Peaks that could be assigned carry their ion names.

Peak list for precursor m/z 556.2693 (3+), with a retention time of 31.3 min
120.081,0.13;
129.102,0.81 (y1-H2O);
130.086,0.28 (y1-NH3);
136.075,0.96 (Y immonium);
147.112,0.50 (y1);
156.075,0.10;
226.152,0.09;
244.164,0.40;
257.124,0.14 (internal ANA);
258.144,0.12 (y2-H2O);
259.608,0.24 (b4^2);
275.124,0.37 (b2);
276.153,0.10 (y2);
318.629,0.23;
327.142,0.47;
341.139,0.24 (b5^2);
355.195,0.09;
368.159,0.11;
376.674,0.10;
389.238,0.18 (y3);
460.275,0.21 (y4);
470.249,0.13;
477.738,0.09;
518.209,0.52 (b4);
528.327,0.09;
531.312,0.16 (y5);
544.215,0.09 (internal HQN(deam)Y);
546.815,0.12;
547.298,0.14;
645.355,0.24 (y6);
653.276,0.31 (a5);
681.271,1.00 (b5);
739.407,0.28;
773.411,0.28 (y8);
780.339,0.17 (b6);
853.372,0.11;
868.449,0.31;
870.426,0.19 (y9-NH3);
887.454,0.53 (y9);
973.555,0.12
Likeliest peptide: HHQN(deam)YVNGANAALEK
Est. probability: 65%
Lower-ranked matches: HHQ(deam)NYVNGANAALEK (35%)
The doubt is over which residue is modified.
Neutral mass: 1665.786 Da

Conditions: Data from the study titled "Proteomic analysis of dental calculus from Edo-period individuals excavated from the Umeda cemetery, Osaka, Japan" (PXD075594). Sample details: organism: Homo sapiens; material: dental calculus (archaeological). The protease used was trypsin. Recorded with HCD fragmentation (instrument: Q Exactive Plus).